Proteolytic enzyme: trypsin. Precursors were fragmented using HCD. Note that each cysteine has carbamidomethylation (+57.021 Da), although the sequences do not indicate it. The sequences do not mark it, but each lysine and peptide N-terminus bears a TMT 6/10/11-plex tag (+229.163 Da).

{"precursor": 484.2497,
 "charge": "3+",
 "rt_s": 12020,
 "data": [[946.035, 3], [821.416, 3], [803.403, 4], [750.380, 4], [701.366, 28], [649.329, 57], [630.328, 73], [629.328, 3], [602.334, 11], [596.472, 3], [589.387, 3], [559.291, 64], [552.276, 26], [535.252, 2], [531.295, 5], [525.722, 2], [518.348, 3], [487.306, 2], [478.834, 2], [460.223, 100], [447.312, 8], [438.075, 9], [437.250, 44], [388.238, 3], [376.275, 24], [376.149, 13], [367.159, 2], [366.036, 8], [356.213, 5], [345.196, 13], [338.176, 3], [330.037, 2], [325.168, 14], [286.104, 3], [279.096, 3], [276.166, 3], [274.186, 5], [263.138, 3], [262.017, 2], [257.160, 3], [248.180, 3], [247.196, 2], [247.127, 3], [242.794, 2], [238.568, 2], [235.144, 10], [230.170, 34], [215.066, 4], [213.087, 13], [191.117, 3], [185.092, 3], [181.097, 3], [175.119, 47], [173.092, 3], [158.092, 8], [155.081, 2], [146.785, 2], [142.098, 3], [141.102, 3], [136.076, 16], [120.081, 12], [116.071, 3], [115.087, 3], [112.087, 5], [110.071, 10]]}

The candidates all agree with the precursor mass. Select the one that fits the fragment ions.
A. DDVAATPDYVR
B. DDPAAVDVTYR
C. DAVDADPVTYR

The answer is DDVAATPDYVR, option A. Tally of matched b and y ions: 13 for A, 4 for B and 7 for C.

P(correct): 99%
What each peak is:
112.087 imm. R-NH3
136.076 imm. Y
155.081 int AT-H2O
158.092 y1-NH3
173.092 int AT
175.119 y1
185.092 int PD-CO
213.087 int PD
230.170 cleaved tag
235.144 int YV-CO
257.160 y2-NH3
263.138 int YV
274.186 y2
279.096 int DY
325.168 y5++
345.196 b1
376.149 int PDY
437.250 y3
460.223 b2
531.295 a3
535.252 y4-NH3
552.276 y4
559.291 b3
602.334 a4
630.328 b4
649.329 y5
701.366 b5
750.380 y6
803.403 y7-H2O
821.416 y7